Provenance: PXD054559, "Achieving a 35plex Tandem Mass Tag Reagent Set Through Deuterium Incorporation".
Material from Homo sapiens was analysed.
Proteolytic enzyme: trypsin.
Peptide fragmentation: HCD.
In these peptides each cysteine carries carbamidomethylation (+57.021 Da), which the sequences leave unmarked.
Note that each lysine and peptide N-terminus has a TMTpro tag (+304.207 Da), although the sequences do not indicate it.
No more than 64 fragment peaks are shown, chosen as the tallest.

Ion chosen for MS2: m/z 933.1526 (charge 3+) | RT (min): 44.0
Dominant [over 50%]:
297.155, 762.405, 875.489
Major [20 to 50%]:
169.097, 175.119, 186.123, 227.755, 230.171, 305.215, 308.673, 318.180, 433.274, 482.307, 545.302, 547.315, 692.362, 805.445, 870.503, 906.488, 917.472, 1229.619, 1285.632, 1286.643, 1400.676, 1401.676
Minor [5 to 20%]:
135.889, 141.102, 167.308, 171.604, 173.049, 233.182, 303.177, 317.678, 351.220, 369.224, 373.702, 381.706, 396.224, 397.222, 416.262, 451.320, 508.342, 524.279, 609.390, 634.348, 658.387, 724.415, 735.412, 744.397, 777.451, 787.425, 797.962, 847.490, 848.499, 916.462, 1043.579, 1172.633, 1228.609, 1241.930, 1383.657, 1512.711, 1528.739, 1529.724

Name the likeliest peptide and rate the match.
#1 QNSQLPAQVQNGPSQEELEIQR - high

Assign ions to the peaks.
875.489 b_5; 762.405 b_4; 297.155 int(PAQ); 175.119 y_1; 1286.643 y_11 M+1; 433.274 b_1; 1285.632 y_11; 547.315 b_2; 545.302 y_4; 305.215 tag ion; 303.177 y_2; 634.348 b_3; 787.425 y_6; 1228.609 y_10; 416.262 y_3; 847.490 a_5; 744.397 b_4-18; 396.224 int(PAQV); 1043.579 b_7; 524.279 int(PAQVQ); 658.387 y_5

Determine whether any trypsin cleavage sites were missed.
It has none.

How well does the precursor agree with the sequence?
The calculated m/z is 933.1515, so the error is +1.2 ppm.

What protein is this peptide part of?
Protein enabled homolog (ENAH, Q8N8S7), residues 123 to 144.